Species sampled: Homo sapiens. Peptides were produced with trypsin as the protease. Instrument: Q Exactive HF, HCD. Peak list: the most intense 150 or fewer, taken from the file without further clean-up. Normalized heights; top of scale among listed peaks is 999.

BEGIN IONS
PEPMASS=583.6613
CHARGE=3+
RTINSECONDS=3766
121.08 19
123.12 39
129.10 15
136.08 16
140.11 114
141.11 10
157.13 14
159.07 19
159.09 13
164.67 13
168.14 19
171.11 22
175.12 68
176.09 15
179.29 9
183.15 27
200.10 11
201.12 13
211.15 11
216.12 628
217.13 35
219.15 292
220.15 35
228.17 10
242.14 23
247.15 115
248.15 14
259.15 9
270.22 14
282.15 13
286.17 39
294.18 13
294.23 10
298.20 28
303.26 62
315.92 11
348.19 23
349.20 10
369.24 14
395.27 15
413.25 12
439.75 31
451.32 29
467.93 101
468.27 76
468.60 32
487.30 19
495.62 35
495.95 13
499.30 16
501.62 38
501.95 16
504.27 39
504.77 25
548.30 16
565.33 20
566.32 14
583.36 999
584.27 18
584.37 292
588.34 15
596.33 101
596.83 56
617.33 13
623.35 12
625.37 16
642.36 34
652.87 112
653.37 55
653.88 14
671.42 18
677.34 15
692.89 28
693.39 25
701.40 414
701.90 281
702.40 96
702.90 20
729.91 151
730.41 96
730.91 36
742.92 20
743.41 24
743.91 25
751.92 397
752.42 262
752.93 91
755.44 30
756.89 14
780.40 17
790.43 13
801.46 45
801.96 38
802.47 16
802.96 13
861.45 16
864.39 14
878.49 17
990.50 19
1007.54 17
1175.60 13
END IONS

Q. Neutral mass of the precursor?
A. Mass (neutral) 1747.962 Da, computed as (m/z − 1.00728) × 3.

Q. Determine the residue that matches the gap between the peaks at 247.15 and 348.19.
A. With a residue mass of 101.05, threonine (T) matches the gap of 101.04.

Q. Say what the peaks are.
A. 175.12 (y1+) | 565.33 (y4+) | 878.49 (y7+) | 439.75 (y7++) | 1007.54 (y8+) | 504.27 (y8++) | 596.33 (y9++) | 652.87 (y10++) | 701.40 (y11++) | 467.93 (y11+++) | 751.92 (y12++) | 501.62 (y12+++) | 801.46 (y13++) | 247.15 (b2+) | 348.19 (b3+) | 548.30 (y4-NH3+) | 677.34 (y5-NH3+) | 790.43 (y6-NH3+) | 861.45 (y7-NH3+) | 990.50 (y8-NH3+) | 692.89 (y11-NH3++) | 742.92 (y12-H2O++) | 743.41 (y12-NH3++) | 219.15 (a2+) | 201.12 (int. VT) | 136.08 (imm Y) | 220.15 (a2+ M+1) | 248.15 (b2+ M+1) | 349.20 (b3+ M+1) | 468.27 (y11+++ M+1) | 468.60 (y11+++ M+2) | 501.95 (y12+++ M+1) | 504.77 (y8++ M+1) | 596.83 (y9++ M+1) | 653.37 (y10++ M+1) | 693.39 (y11-NH3++ M+1) | 701.90 (y11++ M+1) | 702.40 (y11++ M+2) | 702.90 (y11++ M+3) | 743.91 (y12-NH3++ M+1) | 752.42 (y12++ M+1) | 752.93 (y12++ M+2) | 801.96 (y13++ M+1)

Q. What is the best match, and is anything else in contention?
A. {"FVTPLK[Propionyl]EALEAYRR": "90%"}